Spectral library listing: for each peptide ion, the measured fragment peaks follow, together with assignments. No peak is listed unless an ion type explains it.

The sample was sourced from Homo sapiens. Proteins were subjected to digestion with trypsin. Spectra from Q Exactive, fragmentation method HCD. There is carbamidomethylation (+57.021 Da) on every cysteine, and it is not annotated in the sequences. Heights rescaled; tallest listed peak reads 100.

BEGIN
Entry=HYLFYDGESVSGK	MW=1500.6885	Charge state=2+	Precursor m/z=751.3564
|m/z|intensité|attribution|
|---|---|---|
|110.0719|100|imm. H|
|120.0813|28|imm. F|
|129.1026|30|y1-H2O|
|130.0865|9|y1-NH3|
|136.0760|30|imm. Y|
|147.1137|15|y1|
|204.1360|13|y2|
|273.1349|55|a2|
|291.1664|31|y3|
|301.1296|55|b2|
|390.2346|9|y4|
|396.2044|33|b3-H2O|
|414.2118|11|b3|
|477.2686|12|y5|
|561.2809|12|b4|
|663.3318|16|y7|
|778.3550|7|y8|
|1094.4480|8|b9-H2O|
END
Posterior probability: 0.99